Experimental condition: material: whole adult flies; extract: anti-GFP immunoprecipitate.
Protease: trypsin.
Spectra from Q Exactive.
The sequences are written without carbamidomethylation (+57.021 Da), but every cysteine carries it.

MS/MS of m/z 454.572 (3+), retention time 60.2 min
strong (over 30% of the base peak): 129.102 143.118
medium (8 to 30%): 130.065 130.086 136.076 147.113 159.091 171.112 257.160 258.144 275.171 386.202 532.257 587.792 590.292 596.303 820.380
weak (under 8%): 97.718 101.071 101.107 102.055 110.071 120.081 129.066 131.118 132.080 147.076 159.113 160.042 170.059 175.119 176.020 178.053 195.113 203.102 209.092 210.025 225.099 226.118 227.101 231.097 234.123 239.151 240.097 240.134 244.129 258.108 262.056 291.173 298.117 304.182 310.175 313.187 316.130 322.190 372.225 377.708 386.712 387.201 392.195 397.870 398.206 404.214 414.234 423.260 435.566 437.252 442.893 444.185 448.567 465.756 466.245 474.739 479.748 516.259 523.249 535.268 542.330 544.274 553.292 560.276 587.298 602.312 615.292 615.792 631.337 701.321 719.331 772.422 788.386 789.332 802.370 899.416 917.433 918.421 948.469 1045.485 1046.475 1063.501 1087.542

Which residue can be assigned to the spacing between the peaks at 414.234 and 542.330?
The separation is 128.096, consistent with lysine (K) at residue mass 128.095.

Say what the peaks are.
147.113	y1
275.171	y2
404.214	y3
590.292	y4
719.331	y5
820.380	y6
948.469	y7
474.739	y7²⁺
1063.501	y8
532.257	y8²⁺
596.303	y9²⁺
397.870	y9³⁺
435.566	y10³⁺
171.112	b2
414.234	b4
542.330	b5
322.190	b6²⁺
772.422	b7
386.712	b7²⁺
479.748	b8²⁺
1087.542	b9
544.274	b9²⁺
129.102	y1-H2O
130.086	y1-NH3
257.160	y2-H2O
258.144	y2-NH3
386.202	y3-H2O
701.321	y5-H2O
802.370	y6-H2O
1045.485	y8-H2O
1046.475	y8-NH3
523.249	y8-H2O²⁺
587.298	y9-H2O²⁺
587.792	y9-NH3²⁺
313.187	b6-H2O²⁺
377.708	b7-H2O²⁺
535.268	b9-H2O²⁺
143.118	a2
448.567	precursor-H2O³⁺
203.102	int(TE-CO)
231.097	int(TE)
240.097	int(EQ-H2O)
244.129	int(KD)
258.108	int(EQ)
298.117	int(EW-H2O)
316.130	int(EW)
372.225	int(KDK)
444.185	int(WEQ)
101.071	imm. Q
101.107	imm. K
102.055	imm. E
159.091	imm. W
398.206	y9³⁺ isotope

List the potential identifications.
#1 GLKDKTEWEQK [very high]